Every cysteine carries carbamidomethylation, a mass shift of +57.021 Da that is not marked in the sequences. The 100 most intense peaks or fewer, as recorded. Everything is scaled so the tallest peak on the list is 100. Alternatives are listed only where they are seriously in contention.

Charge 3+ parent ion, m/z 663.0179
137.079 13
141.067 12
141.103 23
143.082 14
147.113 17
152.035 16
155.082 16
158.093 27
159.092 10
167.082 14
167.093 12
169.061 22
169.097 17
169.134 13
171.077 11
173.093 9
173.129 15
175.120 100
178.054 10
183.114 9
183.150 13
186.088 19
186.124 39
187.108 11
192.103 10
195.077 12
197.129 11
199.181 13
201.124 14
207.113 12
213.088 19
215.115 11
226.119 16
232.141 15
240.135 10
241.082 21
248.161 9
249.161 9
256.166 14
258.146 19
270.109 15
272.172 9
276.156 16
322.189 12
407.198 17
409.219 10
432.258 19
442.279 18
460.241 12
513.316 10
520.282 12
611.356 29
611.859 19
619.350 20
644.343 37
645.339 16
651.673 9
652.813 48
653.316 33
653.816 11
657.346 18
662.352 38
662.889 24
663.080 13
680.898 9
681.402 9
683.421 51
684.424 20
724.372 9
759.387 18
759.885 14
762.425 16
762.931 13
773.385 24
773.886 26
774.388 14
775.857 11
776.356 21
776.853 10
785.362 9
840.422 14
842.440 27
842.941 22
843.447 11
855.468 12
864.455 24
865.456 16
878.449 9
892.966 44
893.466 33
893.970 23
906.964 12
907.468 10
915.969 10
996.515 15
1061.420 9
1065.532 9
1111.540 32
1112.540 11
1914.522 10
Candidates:
- GQTCYRPLRGDGLAPLGR (confidence 90%)
Elemental formula: C84H139N29O25S; Monoisotopic mass: 1986.0218 Da; Matched intensity: 44%; Bonds covered: 8 of 17; Precursor neutral mass: 1986.032 Da; Stretches of unproven order: G1-Q2, T3-R6, P7-R9, G10-D11, G12-L13, P15-L16
Assignments: 158.093 [a2], 169.061 [b2-NH3], 175.120 [y1], 186.088 [b2], 215.115 [y2-NH3], 232.141 [y2], 270.109 [b3-NH3], 442.279 [y4], 513.316 [y5], 611.356 [y12 2+], 611.859 [y12 2+ isotope], 652.813 [b11 2+], 653.316 [b11 2+ isotope], 653.816 [b11 2+ 2nd isotope], 657.346 [parent-NH3 3+], 680.898 [y13-NH3 2+], 681.402 [y13-NH3 2+ isotope], 683.421 [y7], 684.424 [y7 isotope], 762.425 [y14-NH3 2+], 762.931 [y14-NH3 2+ isotope], 773.385 [b14 2+], 773.886 [b14 2+ isotope], 774.388 [b14 2+ 2nd isotope], 842.440 [y15-NH3 2+], 842.941 [y15-NH3 2+ isotope], 843.447 [y15-NH3 2+ 2nd isotope], 855.468 [y9], 878.449 [b16 2+], 892.966 [y16-NH3 2+], 893.466 [y16-NH3 2+ isotope], 893.970 [y16-NH3 2+ 2nd isotope], 906.964 [b17 2+], 907.468 [b17 2+ isotope]

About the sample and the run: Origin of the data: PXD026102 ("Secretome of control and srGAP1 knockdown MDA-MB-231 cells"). The sample derives from Homo sapiens. Recorded for this sample: strain: MDA-MB-231; material: conditioned medium (secretome); health: breast cancer; time: 48 h conditioning. Digestion of the proteins employed trypsin. MS used: Q Exactive HF.